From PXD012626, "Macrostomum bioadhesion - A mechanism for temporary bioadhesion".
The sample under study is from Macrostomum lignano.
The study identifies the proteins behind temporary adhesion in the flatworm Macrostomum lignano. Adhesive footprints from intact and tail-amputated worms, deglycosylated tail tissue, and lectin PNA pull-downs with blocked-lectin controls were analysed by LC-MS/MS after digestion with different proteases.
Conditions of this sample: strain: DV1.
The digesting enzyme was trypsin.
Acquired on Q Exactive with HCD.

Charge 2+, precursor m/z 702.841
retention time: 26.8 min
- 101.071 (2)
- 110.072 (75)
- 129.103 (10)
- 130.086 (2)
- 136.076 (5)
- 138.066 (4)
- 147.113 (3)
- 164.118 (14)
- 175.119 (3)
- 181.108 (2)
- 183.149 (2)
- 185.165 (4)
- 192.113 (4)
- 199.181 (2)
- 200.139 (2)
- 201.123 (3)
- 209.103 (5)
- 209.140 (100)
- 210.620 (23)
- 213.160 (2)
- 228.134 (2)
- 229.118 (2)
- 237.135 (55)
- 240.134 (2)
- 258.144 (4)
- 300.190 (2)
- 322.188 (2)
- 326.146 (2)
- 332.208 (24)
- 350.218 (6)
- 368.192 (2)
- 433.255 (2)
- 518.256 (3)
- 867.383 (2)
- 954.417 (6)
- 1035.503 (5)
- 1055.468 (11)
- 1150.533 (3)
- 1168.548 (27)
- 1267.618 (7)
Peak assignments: 110.072 is imm. H; 136.076 is imm. Y; 185.165 is int. VL-28; 201.123 is int. LD-28; 209.140 is a2; 213.160 is int. VL; 229.118 is int. LD; 237.135 is b2; 332.208 is b3-18; 350.218 is b3; 433.255 is b4-18; 518.256 is y4; 867.383 is y7; 954.417 is y8; 1055.468 is y9; 1150.533 is y10-18; 1168.548 is y10; 1267.618 is y11
Proposed sequence: HVLTSYGERLDD
Conf.: very strong, 99%
Could also be: n/a
Formula: C60H93N17O22; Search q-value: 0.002; Specificity: one end was not made by the enzyme